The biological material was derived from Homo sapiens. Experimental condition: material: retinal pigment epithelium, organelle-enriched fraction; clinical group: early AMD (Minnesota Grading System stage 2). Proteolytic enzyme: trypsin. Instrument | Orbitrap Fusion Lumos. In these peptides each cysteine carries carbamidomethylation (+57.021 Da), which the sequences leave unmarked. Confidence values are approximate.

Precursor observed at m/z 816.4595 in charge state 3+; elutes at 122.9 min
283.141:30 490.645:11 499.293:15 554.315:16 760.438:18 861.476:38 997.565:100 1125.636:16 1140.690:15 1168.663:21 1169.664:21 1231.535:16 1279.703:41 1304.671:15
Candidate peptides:
1. LPLALHDTPPIPGQPEEIQLLR (60%)
Neutral mass: 2446.357 Da
Fragment ions: 283.141 int PGQ, 499.293 y8^2+, 554.315 y9-H2O^2+, 760.438 b7, 861.476 b8, 997.565 y8, 1125.636 y9, 1168.663 b11, 1169.664 b11 13C, 1279.703 y11